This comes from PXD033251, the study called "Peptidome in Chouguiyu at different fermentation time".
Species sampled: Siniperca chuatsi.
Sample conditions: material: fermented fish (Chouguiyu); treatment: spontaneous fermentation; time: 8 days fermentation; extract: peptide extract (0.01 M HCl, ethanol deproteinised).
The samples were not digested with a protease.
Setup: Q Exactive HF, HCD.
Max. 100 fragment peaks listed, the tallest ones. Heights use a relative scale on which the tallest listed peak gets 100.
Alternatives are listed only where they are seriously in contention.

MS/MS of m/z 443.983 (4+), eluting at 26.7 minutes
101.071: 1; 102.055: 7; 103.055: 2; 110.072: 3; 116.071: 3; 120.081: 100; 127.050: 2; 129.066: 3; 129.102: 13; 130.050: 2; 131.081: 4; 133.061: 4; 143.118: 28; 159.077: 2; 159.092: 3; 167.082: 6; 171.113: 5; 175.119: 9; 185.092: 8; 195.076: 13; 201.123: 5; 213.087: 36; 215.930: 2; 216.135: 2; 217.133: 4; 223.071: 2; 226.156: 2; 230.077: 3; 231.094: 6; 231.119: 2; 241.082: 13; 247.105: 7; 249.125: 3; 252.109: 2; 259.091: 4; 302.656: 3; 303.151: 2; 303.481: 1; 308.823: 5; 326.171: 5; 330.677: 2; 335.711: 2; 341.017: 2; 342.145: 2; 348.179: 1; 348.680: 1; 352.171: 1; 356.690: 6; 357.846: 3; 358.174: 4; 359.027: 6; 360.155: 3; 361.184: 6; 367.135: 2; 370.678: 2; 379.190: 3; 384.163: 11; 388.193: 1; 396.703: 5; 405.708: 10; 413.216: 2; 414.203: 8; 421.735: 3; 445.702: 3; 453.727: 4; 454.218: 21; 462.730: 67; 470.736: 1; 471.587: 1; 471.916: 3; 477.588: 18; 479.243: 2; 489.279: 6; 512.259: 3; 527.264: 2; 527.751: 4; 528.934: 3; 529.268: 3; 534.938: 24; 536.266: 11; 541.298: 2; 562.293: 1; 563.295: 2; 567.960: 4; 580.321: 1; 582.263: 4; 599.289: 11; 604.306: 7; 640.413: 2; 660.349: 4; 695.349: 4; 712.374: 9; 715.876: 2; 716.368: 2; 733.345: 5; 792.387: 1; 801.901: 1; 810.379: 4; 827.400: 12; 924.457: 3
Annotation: {"175.119": "y1 +R", "361.184": "y3 +AD", "489.279": "y4 +K", "604.306": "y5 +D", "302.656": "y5++", "733.345": "y6 +E", "715.876": "y11++", "477.588": "y11+++", "801.901": "y13++ +GD", "534.938": "y13+++", "567.960": "y14+++ +V", "171.113": "b2 +AV", "358.174": "y6-H2O++", "143.118": "a2", "102.055": "imm(E)", "159.092": "imm(W)"}
Best candidate: AVGDWRKNIEDKADR - near certain
Modifications: none | Theoretical neutral mass: 1771.8965 Da | Explained intensity: 19% | Backbone bonds with an ion: 8 of 14 | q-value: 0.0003 | Protein match: Troponin I (B9VJM2) | Location: 150-164 | Order not shown by the fragments: G3-D4, W5-I9, A13-D14